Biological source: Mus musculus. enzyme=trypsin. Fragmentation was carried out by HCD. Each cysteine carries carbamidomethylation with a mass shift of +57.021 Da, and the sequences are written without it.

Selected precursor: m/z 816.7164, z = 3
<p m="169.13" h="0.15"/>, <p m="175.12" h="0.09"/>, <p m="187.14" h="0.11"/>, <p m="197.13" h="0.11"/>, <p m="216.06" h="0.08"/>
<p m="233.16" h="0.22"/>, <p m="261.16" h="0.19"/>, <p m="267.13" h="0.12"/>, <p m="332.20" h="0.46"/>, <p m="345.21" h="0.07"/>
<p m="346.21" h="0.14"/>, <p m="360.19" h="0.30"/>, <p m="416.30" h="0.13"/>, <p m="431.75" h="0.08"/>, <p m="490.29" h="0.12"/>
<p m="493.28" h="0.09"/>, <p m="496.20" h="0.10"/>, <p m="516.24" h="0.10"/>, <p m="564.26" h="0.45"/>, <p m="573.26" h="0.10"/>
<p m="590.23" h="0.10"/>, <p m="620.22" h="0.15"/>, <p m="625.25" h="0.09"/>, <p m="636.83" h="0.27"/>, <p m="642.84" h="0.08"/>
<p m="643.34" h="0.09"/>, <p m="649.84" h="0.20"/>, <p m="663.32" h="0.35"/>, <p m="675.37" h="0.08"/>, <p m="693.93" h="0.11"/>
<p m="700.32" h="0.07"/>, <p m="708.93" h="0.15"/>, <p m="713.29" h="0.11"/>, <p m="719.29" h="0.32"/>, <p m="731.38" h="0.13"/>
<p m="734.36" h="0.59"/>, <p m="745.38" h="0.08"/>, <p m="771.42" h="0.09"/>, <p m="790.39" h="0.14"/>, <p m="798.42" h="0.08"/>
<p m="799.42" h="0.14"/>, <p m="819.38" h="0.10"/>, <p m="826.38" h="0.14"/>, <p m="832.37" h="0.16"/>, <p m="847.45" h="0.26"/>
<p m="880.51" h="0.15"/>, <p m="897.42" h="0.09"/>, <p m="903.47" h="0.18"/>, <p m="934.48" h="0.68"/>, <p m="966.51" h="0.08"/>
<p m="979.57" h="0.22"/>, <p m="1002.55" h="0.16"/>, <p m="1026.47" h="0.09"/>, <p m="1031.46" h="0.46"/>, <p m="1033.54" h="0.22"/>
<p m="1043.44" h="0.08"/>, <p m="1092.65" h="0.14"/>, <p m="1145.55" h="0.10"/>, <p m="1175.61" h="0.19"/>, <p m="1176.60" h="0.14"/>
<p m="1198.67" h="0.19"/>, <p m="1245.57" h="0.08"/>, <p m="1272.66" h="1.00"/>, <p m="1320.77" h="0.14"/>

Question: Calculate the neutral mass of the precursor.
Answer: M = (m/z − 1.00728) × 3 = 2447.127 Da.

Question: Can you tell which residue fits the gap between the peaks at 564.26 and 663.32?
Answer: A gap of 99.06 fits valine (V), residue mass 99.07.

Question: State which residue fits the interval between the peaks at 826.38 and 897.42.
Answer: Spacing 71.04 -> alanine (A), residue mass 71.04.

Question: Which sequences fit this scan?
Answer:
- FIECYIAEQNM(ox)VSIAVGCATR (high)

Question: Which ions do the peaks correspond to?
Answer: 175.12 is y1, 233.16 is a2, 261.16 is b2, 564.26 is y5, 663.32 is y6, 734.36 is y7, 826.38 is b6, 847.45 is y8, 897.42 is b7, 934.48 is y9, 1026.47 is b8, 1033.54 is y10

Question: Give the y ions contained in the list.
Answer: y1, y5, y6, y7, y8, y9 and y10.